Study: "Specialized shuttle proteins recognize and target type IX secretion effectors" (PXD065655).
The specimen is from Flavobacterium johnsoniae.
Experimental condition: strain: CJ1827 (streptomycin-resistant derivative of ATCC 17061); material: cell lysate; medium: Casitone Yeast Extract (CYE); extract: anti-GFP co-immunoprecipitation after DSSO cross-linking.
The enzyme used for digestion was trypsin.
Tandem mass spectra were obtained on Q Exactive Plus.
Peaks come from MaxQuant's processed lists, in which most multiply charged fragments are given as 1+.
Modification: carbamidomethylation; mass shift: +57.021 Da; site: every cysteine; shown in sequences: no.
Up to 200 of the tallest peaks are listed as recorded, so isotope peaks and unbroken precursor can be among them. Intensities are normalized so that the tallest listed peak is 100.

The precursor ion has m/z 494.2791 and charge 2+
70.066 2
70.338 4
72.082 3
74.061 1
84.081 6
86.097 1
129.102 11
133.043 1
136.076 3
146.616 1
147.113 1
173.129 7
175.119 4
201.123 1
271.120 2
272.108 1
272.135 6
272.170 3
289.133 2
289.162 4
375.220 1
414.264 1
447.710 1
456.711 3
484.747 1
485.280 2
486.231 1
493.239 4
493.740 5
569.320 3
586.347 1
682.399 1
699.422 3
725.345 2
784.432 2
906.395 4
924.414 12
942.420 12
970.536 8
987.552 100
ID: CKLTGRPR
Estimated probability: 99%
Mods: only the fixed ones
Theoretical neutral mass: 986.5444 Da
Matched intensity: 61%
Backbone bonds with an ion: 5 of 7
Source protein: Small ribosomal subunit protein uS14 (rpsN, A5FN08)
Species: Flavobacterium johnsoniae
Observed mass: 986.544 Da
Residues whose order the peaks leave open: T4-R6
What each peak is:
70.066,immonium P
74.061,immonium T
84.081,immonium K-NH3
86.097,immonium L/I
133.043,a1
175.119,y1
271.120,b2-H2O
272.108,b2-NH3
272.135,b5-NH3(2+)
272.170,y2
289.133,b2
414.264,y7(2+)
485.280,parent-H2O(2+)
486.231,b4-NH3
569.320,y5-NH3
586.347,y5
682.399,y6-NH3
699.422,y6
987.552,parent